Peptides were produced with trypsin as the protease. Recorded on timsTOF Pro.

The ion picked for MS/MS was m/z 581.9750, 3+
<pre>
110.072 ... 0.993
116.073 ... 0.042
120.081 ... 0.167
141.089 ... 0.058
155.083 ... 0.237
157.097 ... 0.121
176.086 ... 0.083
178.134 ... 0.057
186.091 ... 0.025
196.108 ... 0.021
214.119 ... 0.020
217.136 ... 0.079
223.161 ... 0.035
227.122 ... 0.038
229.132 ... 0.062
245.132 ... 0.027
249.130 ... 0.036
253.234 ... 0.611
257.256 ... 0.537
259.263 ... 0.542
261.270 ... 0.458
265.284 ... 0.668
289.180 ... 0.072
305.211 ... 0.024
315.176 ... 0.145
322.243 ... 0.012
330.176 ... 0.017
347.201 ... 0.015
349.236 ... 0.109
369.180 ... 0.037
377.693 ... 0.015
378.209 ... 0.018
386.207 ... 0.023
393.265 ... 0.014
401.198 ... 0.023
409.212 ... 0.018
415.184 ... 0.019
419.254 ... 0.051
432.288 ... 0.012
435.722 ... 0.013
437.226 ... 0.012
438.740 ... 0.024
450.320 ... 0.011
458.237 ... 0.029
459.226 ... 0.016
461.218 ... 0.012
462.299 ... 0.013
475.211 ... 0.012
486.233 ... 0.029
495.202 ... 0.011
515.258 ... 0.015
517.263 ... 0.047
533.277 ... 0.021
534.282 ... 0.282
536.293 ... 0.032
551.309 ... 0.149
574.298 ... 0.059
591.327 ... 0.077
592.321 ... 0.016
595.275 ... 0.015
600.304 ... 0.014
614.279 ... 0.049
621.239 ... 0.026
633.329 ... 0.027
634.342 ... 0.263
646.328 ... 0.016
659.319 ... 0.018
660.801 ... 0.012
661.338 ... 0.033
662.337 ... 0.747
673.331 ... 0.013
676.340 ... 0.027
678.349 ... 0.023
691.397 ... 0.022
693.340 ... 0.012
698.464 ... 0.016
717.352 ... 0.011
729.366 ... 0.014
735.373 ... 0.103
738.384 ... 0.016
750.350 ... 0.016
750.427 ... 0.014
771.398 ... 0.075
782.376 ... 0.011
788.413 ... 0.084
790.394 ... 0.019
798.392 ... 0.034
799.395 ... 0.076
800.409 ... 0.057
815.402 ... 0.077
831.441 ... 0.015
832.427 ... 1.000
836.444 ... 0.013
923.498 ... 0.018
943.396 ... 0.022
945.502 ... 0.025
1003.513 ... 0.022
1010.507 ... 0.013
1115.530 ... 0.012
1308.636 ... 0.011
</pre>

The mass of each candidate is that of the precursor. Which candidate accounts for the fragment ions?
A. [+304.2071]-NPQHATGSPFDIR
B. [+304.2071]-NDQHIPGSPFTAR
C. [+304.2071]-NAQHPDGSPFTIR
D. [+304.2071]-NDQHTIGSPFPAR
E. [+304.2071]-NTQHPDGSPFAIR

Pick B, [+304.2071]-NDQHIPGSPFTAR. The number of matched b and y ions is 1 for A, 10 for B, 3 for C, 5 for D and 2 for E.

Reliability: very strong, 99%
Peak identities:
- y8, 832.427
- immonium H, 110.072
- b3, 662.337
- b2, 534.282
- a3, 634.342
- immonium F, 120.081
- y7, 735.373
- y8-NH3, 815.402
- y5, 591.327
- b4, 799.395
- a4, 771.398
- y5-NH3, 574.298
- b1, 419.254
- PGSPF internal, 486.233
- y9, 945.502
- whole tag, 305.211
- y6, 678.349
- y10-NH3^2, 533.277
- y3-NH3, 330.176
- y3, 347.201
- y12-NH3, 1308.636
- b4-NH3, 782.376